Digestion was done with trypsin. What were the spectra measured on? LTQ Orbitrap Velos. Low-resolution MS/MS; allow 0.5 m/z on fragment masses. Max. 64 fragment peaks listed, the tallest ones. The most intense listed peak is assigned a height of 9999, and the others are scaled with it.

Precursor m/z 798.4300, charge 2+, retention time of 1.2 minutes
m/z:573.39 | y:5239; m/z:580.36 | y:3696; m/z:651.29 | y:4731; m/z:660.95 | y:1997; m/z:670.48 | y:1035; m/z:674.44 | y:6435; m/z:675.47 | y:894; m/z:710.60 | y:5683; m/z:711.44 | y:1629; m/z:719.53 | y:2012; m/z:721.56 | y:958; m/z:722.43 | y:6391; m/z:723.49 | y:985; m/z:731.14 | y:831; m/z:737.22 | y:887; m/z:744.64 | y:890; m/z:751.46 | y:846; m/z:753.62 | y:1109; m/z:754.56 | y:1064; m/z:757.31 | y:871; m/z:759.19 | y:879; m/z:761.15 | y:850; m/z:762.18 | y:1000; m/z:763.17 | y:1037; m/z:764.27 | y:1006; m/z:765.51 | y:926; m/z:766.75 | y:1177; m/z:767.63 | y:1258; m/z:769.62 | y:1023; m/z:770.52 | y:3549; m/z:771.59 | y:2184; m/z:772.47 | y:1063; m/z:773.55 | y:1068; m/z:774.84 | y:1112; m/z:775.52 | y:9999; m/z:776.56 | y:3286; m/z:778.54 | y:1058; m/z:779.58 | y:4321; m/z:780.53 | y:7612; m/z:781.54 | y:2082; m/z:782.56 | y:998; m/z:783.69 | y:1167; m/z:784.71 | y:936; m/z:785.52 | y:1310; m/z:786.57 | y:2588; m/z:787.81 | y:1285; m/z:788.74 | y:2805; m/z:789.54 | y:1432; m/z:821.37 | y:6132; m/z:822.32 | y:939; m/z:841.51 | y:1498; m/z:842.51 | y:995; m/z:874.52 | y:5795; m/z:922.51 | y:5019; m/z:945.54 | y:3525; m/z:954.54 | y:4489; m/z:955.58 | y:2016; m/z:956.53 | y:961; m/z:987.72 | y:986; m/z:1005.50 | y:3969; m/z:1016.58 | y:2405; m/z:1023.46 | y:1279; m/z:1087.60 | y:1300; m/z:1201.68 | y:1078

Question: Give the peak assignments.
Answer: y5 = 573.39 | b6 = 580.36 | b7 = 651.29 | y6 = 674.44 | y6 isotope = 675.47 | b8 = 722.43 | b8 isotope = 723.49 | y7 = 775.52 | y7 isotope = 776.56 | b9 = 821.37 | b9 isotope = 822.32 | y8 = 874.52 | b10 = 922.51 | y9 = 945.54 | y10 = 1016.58 | y11 = 1087.60 | y12 = 1201.68

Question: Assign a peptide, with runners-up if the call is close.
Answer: [Gln->pyro-Glu]-QLAVNAAAVTTPESLK 0.99

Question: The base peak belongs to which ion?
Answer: For m/z 775.52, the assignment is y7: the last 7 residues (TTPESLK), charge 1+.

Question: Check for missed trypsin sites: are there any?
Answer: Missed cleavages: none.